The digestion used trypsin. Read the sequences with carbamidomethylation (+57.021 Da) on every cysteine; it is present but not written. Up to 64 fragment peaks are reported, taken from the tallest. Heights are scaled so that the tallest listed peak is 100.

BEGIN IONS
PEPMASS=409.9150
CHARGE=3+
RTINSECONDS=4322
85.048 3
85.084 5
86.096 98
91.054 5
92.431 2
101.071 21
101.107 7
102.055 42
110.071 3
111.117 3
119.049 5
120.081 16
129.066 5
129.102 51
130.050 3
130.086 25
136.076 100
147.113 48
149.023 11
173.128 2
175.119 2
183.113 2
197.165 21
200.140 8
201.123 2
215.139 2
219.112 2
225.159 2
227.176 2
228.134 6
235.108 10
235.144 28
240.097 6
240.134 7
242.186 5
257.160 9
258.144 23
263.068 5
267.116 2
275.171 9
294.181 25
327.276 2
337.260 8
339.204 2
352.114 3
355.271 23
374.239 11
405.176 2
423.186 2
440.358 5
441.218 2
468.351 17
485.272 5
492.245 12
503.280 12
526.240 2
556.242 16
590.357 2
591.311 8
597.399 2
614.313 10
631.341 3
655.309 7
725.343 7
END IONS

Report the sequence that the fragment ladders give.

The precursor is at m/z 409.9150, its charge is 3+, and its neutral mass is 1226.723 Da.

y series | from C-terminus | start H2O + H+ (19.018):
y1 147.113: +128.095 = K
y2 275.171: +128.058 = Q
y3 374.239: +99.068 = V
y4 503.280: +129.041 = E
y5 631.341: +128.061 = Q
Remainder from the last y ion to MH+: 596.39 = a gap, not read here

b series from the N-terminal end, starting value H+ (1.007):
b2 242.186: +241.179 = a gap that could be K + L/I
b3 355.271: +113.085 = L/I
b4 468.351: +113.080 = L/I
b5 597.399: +129.048 = E

Reading, N- to C-terminus: (241.179 Da)LLEQEVQK (unresolved stretches are given as masses). Read L as L or I.

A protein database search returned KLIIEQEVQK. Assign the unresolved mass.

- KL: calculated 241.179, observed 241.179
Total: 1226.723 Da calculated, 1226.723 Da from the precursor.

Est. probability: 99%
Matched peaks: 86.096 [immonium L/I] | 129.102 [y1-18] | 147.113 [y1] | 102.055 [immonium E] | 130.086 [y1-17] | 258.144 [y2-17] | 355.271 [b3] | 101.071 [immonium Q] | 468.351 [b4] | 503.280 [y4] | 374.239 [y3] | 614.313 [y5-17] | 275.171 [y2] | 257.160 [y2-18] | 337.260 [b3-18] | 101.107 [a1] | 242.186 [b2] | 440.358 [a4] | 485.272 [y4-18] | 631.341 [y5] | 327.276 [a3] | 597.399 [b5] | 225.159 [b2-17]